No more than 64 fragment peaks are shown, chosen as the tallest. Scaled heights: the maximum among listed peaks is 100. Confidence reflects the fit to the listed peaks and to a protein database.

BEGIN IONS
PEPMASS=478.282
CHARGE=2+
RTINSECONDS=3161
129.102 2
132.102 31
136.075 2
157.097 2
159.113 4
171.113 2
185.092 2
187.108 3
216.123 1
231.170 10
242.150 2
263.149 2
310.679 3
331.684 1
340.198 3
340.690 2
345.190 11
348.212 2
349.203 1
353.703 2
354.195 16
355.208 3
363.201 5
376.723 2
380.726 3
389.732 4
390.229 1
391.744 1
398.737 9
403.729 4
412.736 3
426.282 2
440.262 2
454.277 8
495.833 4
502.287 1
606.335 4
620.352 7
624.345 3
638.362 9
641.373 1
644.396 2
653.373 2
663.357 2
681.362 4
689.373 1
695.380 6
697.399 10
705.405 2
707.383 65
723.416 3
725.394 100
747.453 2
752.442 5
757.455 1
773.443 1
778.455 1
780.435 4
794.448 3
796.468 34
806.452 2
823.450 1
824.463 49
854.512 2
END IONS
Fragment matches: y1 132.10, y2 231.17, y5 502.29, y7 757.46, y8 854.51, b3 355.21, b4 454.28, b6 638.36, b7 725.39, b7++ 363.20, b8 824.46, b8++ 412.74, b6-H2O 620.35, b6-H2O++ 310.68, b7-H2O 707.38, b7-H2O++ 354.20, b8-H2O 806.45, b8-H2O++ 403.73, a2 171.11, a4 426.28, a7 697.40, a8 796.47, internal-PS-CO 157.10, internal-SV-CO 159.11, internal-PS 185.09, internal-SV 187.11, internal-RVPS 440.26, internal-PRVPSS 624.35
Matches:
1) TPRVPSSVL (confidence 99%)
Modified residues: none
Formula: C42H74N12O13
Theoretical neutral mass: 954.5498 Da
Explained intensity: 79%
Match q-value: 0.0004
Observed mass: 954.549 Da
Residues the ladder does not order: P5-S6

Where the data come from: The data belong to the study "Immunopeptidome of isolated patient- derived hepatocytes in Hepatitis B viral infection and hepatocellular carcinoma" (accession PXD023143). Organism of origin: Homo sapiens. The sample: extract: HLA-I bound peptides (immunoprecipitation). The experiment did not involve protease digestion of the sample. Fragmentation: HCD; instrument: Orbitrap Fusion Lumos.